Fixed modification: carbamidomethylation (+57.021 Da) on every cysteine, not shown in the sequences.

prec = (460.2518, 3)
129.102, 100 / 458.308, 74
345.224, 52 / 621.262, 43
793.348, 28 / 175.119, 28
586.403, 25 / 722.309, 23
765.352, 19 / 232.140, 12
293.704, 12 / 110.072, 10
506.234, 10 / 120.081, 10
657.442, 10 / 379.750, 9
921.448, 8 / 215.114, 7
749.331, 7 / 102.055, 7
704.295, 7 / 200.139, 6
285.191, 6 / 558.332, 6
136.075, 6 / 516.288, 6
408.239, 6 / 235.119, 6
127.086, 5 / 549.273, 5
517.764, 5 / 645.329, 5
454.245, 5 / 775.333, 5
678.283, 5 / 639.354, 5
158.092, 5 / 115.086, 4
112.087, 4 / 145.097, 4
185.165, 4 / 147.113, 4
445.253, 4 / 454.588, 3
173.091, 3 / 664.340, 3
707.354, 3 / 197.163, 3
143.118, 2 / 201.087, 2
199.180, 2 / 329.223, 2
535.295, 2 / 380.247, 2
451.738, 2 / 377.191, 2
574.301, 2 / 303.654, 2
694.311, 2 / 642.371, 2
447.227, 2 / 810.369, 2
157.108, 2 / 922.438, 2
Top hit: RYGEDTAKIIGR
Probability correct: 99%
Modifications: none; Molecular formula: C59H99N19O19; Monoisotopic mass: 1377.7365 Da; Error: -2.1 ppm; Share of listed intensity explained: 65%; Backbone bonds with an ion: 9 of 11; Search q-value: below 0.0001
What each peak is: [(458.308, "y4"), (345.224, "y3"), (621.262, "b5"), (793.348, "b7"), (175.119, "y1"), (586.403, "y5"), (722.309, "b6"), (765.352, "a7"), (232.140, "y2"), (293.704, "y5++"), (506.234, "b4"), (657.442, "y6"), (379.750, "y7++"), (921.448, "b8"), (215.114, "y2-NH3"), (102.055, "Imm-E"), (704.295, "b6-H2O"), (200.139, "internal AK"), (285.191, "y5-NH3++"), (136.075, "Imm-Y"), (517.764, "b9++"), (454.245, "precursor-H2O+++"), (775.333, "b7-H2O"), (158.092, "y1-NH3"), (112.087, "Imm-R-NH3"), (145.097, "internal TA-CO"), (173.091, "internal TA"), (329.223, "y6++"), (377.191, "b3"), (574.301, "b10++"), (694.311, "a6"), (157.108, "y1-H2O")]

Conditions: The sample material stems from Burkholderia sp. H5.7(2011). Sample details: strain: SRS-46; genome: SAMN08567954; material: cells; treatment: uranyl nitrate; dose: 1000 µM uranium; time: 1 day; medium: 4 M medium with 0.04% yeast extract. The digest was prepared with trypsin. Analysis was carried out on Q Exactive.